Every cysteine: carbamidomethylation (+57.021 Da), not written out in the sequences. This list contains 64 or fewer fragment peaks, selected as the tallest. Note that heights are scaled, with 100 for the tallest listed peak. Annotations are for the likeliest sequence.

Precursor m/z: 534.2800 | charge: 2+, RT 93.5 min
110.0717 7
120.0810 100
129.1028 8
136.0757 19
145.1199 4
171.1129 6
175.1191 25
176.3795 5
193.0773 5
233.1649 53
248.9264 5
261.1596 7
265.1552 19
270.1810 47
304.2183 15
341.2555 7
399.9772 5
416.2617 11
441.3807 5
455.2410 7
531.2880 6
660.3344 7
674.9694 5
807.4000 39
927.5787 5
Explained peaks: 120.0810 is immonium F, 175.1191 is y1, 233.1649 is a2, 261.1596 is b2, 416.2617 is y3, 531.2880 is y4, 660.3344 is y5, 807.4000 is y6
Candidate: FIFEDQIR (confidence 99%)
Elemental formula: C50H74N12O14
Precursor error: +0.7 ppm
Intensity explained: 59%
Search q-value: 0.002
Measured neutral mass: 1066.545 Da

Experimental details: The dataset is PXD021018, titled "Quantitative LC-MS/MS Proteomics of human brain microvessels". Organism: Homo sapiens. Recorded for this sample: material: brain microvessels; extract: tryptic peptides (FASP). Digestion of the proteins employed trypsin. The fragmentation method was HCD, and the measurements were made on Q Exactive HF.